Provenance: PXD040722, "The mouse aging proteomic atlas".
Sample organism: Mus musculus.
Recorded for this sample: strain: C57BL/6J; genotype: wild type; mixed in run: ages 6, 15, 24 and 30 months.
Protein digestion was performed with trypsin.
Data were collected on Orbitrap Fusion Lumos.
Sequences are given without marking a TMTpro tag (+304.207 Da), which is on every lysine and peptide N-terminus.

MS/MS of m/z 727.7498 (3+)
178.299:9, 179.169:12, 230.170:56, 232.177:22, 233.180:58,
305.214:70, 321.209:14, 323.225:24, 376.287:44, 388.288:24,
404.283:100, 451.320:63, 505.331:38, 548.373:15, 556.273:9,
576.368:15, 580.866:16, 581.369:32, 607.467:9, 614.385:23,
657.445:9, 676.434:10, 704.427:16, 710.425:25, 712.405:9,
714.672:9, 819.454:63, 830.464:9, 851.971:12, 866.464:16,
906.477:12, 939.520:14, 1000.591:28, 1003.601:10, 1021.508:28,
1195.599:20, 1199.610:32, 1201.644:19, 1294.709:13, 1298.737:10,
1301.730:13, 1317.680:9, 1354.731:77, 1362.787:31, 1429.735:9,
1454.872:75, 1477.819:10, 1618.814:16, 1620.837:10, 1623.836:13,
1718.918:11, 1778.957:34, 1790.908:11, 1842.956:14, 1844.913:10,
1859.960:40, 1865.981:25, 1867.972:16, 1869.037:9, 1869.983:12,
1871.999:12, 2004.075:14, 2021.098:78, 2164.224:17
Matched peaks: 404.28: b1, 305.21: cleaved tag, 819.45: b5, 451.32: y1, 376.29: a1, 505.33: b2, 1362.79: y6, 1021.51: b7, 614.39: y2, 704.43: b4, 580.87: y4++, 548.37: a3, 576.37: b3, 906.48: b6, 676.43: a4, 1477.82: y7
Ranked matches: {"VTAQN[+0.9840]SDKNYK": "99%"}
Mods: deamidation on N5 | Chemical formula: C77[13C]21H160N18[15N]6O30 | Calculated mass: 2180.2259 Da | Precursor error: +0.8 ppm | Matched intensity: 35% | Bonds covered: 9 of 10 | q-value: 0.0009 | Protein match: Nebulin (Neb, A0A571BF58)